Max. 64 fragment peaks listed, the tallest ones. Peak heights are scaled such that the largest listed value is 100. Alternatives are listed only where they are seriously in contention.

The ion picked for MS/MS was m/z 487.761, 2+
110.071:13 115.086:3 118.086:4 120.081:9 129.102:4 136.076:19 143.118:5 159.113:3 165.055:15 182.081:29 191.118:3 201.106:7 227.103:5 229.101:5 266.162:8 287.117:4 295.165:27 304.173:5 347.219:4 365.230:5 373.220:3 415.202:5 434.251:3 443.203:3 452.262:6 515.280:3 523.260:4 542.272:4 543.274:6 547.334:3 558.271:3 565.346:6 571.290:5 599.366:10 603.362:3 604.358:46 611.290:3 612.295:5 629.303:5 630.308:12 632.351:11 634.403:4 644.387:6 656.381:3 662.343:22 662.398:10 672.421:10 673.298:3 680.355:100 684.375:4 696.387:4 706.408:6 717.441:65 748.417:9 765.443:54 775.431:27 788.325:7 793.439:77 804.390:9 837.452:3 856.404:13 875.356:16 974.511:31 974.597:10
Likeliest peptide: HKVSPMLY
Probability correct: 0.99
Mods: none | Molecular formula: C45H71N11O11S | Theoretical neutral mass: 973.5055 Da | Matched intensity: 55% | Protein match: Cullin-4A (CUL4A, Q13619) | Protein positions: 96-103 | Precursor neutral mass: 973.507 Da | Order not fixed by the main ion series: P5-M6
Matched peaks:
110.071 13 Imm-H
115.086 3 unknown
118.086 4 unknown
120.081 9 unknown
129.102 4 unknown
136.076 19 Imm-Y
143.118 5 unknown
159.113 3 unknown
165.055 15 unknown
182.081 29 y1
191.118 3 unknown
201.106 7 int PM-CO
227.103 5 unknown
229.101 5 int PM
266.162 8 b2
287.117 4 unknown
295.165 27 y2
304.173 5 unknown
347.219 4 b3-H2O
365.230 5 b3
373.220 3 unknown
415.202 5 int VSPM
434.251 3 b4-H2O
443.203 3 unknown
452.262 6 b4
515.280 3 unknown
523.260 4 y4
542.272 4 unknown
543.274 6 unknown
547.334 3 unknown
558.271 3 unknown
565.346 6 unknown
571.290 5 unknown
599.366 10 unknown
603.362 3 unknown
604.358 46 unknown
611.290 3 unknown
612.295 5 unknown
629.303 5 unknown
630.308 12 unknown
632.351 11 unknown
634.403 4 unknown
644.387 6 unknown
656.381 3 unknown
662.343 22 b6-H2O
662.398 10 unknown
672.421 10 unknown
673.298 3 unknown
680.355 100 b6
684.375 4 unknown
696.387 4 unknown
706.408 6 unknown
717.441 65 unknown
748.417 9 unknown
765.443 54 a7
775.431 27 b7-H2O
788.325 7 unknown
793.439 77 b7
804.390 9 unknown
837.452 3 y7
856.404 13 unknown
875.356 16 unknown
974.511 31 p
974.597 10 unknown
Looks chimeric with: VSDDGTLHM (2+), giving y2 287.117, y5 558.271, y6 673.298, y7 788.325, y8 875.356

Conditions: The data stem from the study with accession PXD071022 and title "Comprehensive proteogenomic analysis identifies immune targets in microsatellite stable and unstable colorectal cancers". Sample source (organism): Homo sapiens. Sample conditions: material: primary tumor tissue (colon); clinical group: colorectal adenocarcinoma; extract: HLA class I peptides (W6/32 immunoprecipitation). The peptides under study were measured in the absence of a protease digestion step. The experiment used Orbitrap Ascend as its mass spectrometer.